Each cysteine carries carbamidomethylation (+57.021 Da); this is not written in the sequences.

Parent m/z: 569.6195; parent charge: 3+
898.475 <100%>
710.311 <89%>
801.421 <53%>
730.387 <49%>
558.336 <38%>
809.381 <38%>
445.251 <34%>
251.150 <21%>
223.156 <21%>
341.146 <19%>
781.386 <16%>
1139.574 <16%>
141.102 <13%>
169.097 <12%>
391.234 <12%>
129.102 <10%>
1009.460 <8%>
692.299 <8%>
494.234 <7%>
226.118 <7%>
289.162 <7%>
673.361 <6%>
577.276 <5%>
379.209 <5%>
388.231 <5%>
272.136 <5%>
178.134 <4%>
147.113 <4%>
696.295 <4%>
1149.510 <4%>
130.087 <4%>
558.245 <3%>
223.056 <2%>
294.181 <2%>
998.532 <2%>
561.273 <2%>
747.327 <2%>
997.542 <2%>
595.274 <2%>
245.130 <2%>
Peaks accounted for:
| m/z | ion |
|---|---|
| 141.102 | int(PA-CO) |
| 169.097 | int(PA) |
| 223.156 | a2 |
| 226.118 | int(PAG) |
| 251.150 | b2 |
| 272.136 | y3-NH3 |
| 289.162 | y3 |
| 341.146 | int(PAGD) |
| 379.209 | b4 |
| 388.231 | y4 |
| 445.251 | y5 |
| 494.234 | b5 |
| 558.336 | y6 |
| 577.276 | b6-H2O |
| 673.361 | y7 |
| 692.299 | b7-H2O |
| 710.311 | b7 |
| 730.387 | y8 |
| 781.386 | a8 |
| 801.421 | y9 |
| 809.381 | b8 |
| 898.475 | y10 |
| 997.542 | y11 |
| 1149.510 | b12 |
Candidates:
1. HIGADTDVPAGDIGVGGR | high
Mods: none
Chemical formula: C71H115N23O26
Theoretical neutral mass: 1705.8384 Da
Mass error: -1.0 ppm
Explained intensity: 88%
Bonds covered: 12 of 17
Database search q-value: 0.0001
From protein: Glutamate dehydrogenase (BJF96_g5908, A0A2J8CWT2)
Position in protein: 143-160
Species: Verticillium dahliae
Order taken from the database: H1-I2, G3-A4, T6-D7, G16-R18

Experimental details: The biological source of the sample is Verticillium dahliae JR2. Conditions of this sample: strain: JR2; material: mycelium; medium: potato dextrose medium; time: 72 h growth; extract: GFP-Trap affinity pull-down. The digesting enzyme was trypsin. What were the spectra measured on? Q Exactive HF. Note that fragments of known charge are reported as if singly charged.